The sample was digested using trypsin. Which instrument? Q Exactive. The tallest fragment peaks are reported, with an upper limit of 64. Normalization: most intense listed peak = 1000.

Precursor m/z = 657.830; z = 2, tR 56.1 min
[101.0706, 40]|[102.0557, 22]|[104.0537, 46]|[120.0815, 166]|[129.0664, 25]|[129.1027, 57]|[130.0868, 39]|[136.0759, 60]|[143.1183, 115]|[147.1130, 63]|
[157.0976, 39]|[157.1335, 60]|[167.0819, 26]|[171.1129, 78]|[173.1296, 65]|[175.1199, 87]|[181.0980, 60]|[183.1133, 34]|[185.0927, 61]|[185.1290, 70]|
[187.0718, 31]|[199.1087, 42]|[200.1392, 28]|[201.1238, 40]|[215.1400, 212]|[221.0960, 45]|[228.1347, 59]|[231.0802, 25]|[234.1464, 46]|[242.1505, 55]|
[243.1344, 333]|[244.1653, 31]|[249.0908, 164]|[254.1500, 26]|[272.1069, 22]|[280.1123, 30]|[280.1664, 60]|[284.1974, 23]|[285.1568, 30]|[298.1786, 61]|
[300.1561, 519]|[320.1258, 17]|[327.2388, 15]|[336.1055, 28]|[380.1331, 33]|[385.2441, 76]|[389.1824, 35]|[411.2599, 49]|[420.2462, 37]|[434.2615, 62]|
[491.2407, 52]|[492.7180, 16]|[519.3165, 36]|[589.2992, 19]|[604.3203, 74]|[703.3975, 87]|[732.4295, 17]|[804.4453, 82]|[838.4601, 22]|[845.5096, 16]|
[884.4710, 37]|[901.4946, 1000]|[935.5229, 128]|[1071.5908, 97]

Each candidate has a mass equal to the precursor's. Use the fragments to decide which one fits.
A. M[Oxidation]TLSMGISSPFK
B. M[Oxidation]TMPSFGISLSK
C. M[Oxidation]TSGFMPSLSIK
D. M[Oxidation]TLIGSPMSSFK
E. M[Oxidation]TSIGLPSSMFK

M[Oxidation]TMPSFGISLSK, listed as B.

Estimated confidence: 99%
Fragment assignments: F immonium = 120.08, b2 = 249.09, y9 = 935.52, y1 = 147.11, y4 = 434.26, b2-CH4SO = 185.09, y1-H2O = 129.10, y2 = 234.15, M immonium = 104.05, a2 = 221.10, y1-NH3 = 130.09, b3 = 380.13, b2-H2O = 231.08, y8 = 838.46
Likely interfering peptide: IEGIPTVIMQGR (2+, m/z 657.37): y1 = 175.12, b2 = 243.13, b3 = 300.16, y4 = 491.24, y5 = 604.32, y6 = 703.40, y7 = 804.45, y8 = 901.49